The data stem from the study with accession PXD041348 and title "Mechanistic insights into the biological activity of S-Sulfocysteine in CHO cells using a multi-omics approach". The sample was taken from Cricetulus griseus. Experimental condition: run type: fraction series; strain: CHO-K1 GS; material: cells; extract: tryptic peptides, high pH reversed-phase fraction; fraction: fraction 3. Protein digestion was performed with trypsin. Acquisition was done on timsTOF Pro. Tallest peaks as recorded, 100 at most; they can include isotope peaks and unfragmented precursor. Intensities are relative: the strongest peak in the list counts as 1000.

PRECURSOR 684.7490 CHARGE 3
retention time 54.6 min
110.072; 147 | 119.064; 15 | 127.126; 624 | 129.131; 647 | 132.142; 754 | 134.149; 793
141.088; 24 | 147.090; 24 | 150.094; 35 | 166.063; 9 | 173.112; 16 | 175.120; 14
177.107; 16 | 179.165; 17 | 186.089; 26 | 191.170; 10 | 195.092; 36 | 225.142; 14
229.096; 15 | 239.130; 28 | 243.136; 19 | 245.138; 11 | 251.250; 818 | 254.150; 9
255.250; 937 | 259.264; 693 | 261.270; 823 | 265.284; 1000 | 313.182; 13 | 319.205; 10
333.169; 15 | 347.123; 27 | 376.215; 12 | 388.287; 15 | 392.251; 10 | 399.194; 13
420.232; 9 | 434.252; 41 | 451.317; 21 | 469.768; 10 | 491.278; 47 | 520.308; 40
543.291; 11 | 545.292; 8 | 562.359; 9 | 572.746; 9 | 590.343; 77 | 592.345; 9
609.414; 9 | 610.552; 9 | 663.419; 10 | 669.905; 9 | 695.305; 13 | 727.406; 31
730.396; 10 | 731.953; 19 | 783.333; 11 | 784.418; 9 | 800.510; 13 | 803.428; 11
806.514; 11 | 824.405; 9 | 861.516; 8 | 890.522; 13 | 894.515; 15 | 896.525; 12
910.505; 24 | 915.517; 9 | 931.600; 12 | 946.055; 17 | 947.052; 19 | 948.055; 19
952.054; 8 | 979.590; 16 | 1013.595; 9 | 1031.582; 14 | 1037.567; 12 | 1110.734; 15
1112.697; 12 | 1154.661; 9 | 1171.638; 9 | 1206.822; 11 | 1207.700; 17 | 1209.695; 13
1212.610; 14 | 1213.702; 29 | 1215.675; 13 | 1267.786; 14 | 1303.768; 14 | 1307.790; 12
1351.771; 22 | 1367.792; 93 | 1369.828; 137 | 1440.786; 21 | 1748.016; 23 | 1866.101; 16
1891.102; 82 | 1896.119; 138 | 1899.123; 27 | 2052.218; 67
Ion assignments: 110.07 -> immonium H; 127.13 -> tag reporter; 129.13 -> tag reporter; 132.14 -> tag reporter; 134.15 -> tag reporter; 434.25 -> b(1); 451.32 -> y(1); 491.28 -> b(2); 562.36 -> a(3); 590.34 -> b(3); 663.42 -> y(7)(2+); 727.41 -> b(4); 731.95 -> y(8)(2+); 784.42 -> b(5); 1037.57 -> b(8)-H2O; 1110.73 -> y(4); 2052.22 -> prec
Suggested sequence: (tmtpro)-EGVHGGTLNK(tmtpro)K(tmtpro)
Estimated confidence: 0.90
Modified residues: a TMTpro tag on the N-terminus, a TMTpro tag on K10 and a TMTpro tag on K11; Calculated mass: 2051.2309 Da; Cleavages seen: 7 of 10; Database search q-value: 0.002; Protein match: Profilin (I79_020488, G3IA72); Protein positions: 68-78; Observed mass: 2051.225 Da; Order not fixed by the main ion series: G6-T7, L8-K10